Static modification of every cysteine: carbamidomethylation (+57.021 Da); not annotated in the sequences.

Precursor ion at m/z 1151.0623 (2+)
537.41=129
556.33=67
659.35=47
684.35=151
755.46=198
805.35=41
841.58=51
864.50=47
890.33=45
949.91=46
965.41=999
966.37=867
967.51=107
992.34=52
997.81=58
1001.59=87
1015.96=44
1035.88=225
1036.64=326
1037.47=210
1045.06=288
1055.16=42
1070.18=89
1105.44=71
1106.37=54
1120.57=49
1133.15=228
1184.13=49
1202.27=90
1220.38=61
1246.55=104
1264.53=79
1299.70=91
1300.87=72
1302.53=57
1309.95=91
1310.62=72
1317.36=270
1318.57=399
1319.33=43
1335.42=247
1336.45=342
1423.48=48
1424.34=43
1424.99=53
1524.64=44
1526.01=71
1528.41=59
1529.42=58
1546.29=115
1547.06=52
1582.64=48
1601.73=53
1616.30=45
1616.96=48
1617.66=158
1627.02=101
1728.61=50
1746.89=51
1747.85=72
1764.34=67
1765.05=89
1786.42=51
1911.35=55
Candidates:
1. IVSAGSCTTN[+0.9840]CLAPLAFFENK 0.40
Measured neutral mass: 2300.110 Da
Peak annotations: 965.41 [y8+], 1318.57 [b13-H2O+], 1336.45 [b13+], 1036.64 [y9+], 1045.06 [y19++], 1037.47 [y9+ isotope], 755.46 [y6+], 1617.66 [b16+], 684.35 [y5+], 537.41 [y4+], 1627.02 [y14+], 1309.95 [y11+], 1765.05 [b17+], 1001.59 [y18++], 1747.85 [b17-NH3+], 1526.01 [y13+], 1746.89 [b17-H2O+]

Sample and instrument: The sample was obtained from Lactiplantibacillus plantarum WCFS1. Recorded for this sample: strain: WCFS1; material: culture supernatant proteins; medium: chemically defined medium; extract: TCA precipitation, SDS-PAGE gel slices; genotype: lgt deletion mutant; fraction: gel slice 5. Protein digestion was performed with trypsin. Instrument and fragmentation method: LTQ Orbitrap, CID. MS2 resolution: low (0.5 m/z tolerance).